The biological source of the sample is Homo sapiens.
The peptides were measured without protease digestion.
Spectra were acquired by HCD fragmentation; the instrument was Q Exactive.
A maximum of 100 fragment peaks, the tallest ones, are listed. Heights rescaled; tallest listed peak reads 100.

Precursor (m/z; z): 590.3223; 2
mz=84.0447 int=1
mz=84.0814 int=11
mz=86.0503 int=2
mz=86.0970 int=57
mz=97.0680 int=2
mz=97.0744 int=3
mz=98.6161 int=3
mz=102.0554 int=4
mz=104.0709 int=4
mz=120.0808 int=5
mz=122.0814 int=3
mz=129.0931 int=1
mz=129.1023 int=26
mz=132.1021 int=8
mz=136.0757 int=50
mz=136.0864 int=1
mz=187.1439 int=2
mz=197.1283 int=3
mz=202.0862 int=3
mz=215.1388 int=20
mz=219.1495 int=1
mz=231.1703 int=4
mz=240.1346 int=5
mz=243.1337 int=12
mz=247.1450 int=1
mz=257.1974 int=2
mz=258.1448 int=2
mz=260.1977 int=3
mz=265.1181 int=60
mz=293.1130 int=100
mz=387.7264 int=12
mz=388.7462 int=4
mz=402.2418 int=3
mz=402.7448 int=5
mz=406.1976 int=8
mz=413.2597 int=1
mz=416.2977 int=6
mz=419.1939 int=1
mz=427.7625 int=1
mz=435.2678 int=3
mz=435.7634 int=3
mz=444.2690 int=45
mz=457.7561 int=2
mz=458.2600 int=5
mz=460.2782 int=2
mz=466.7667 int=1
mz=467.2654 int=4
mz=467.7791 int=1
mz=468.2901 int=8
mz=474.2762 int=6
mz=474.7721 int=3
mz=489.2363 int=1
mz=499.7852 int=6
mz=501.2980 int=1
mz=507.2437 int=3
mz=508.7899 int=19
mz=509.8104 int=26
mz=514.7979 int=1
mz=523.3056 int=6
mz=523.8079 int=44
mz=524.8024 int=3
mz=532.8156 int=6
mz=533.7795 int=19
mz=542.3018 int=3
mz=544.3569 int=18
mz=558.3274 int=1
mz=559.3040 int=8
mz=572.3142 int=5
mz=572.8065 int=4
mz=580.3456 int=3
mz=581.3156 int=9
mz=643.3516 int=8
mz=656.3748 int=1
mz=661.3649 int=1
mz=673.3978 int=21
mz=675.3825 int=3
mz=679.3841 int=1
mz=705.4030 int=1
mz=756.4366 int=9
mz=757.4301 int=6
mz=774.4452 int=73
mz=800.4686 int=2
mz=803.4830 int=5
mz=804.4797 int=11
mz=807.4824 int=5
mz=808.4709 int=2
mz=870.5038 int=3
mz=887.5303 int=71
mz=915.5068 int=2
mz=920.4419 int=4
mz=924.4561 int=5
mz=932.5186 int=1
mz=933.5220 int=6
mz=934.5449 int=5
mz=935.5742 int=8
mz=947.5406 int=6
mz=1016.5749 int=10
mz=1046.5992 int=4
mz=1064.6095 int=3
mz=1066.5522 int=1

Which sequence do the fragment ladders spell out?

The neutral mass of the precursor (m/z 590.3223, 2+) is 1178.630 Da.

Start at 19.018 (water plus a proton) and follow the y series from the C-terminus:
y1 132.1021: +113.0843 = L/I
y2 260.1977: +128.0956 = K
y3 416.2977: +156.1000 = R
y4 544.3569: +128.0592 = Q
y5 673.3978: +129.0409 = E
y6 774.4452: +101.0474 = T
y7 887.5303: +113.0851 = L/I
y8 1016.5749: +129.0446 = E
From: last y ion; to: whole peptide (MH+); difference: 163.06 = Y

b series | from N-terminus | start H+ (1.007):
b2 293.1130: +292.1057 = a gap consistent with E + Y
b3 406.1976: +113.0846 = L/I
b4 507.2437: +101.0461 = T
b 920.4419: +413.1982 = a stretch of undetermined residues
What is left from the last b ion to MH+ less water: 241.18 = a gap consistent with K + L/I

matched_peptide = YEITEQRKI; calculated_mass = 1178.630 Da. The steps do not tell L from I, so the letters chosen there are not shown by the ladders.

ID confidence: 99%
Assigned peaks: 84.0447 is imm. E-H2O, 84.0814 is imm. K-NH3, 86.0970 is imm. L/I, 102.0554 is imm. E, 132.1021 is y1, 136.0757 is imm. Y, 187.1439 is int. IT-CO, 197.1283 is int. IT-H2O, 215.1388 is int. IT, 243.1337 is int. EI, 260.1977 is y2, 265.1181 is a2, 293.1130 is b2, 387.7264 is y6++, 406.1976 is b3, 413.2597 is int. QRK, 416.2977 is y3, 435.2678 is y7-H2O++, 444.2690 is y7++, 489.2363 is b4-H2O, 499.7852 is y8-H2O++, 507.2437 is b4, 508.7899 is y8++, 542.3018 is int. EQRK, 544.3569 is y4, 581.3156 is precursor-H2O++, 656.3748 is y5-NH3, 673.3978 is y5, 756.4366 is y6-H2O, 774.4452 is y6, 870.5038 is y7-NH3, 887.5303 is y7, 920.4419 is b7, 1016.5749 is y8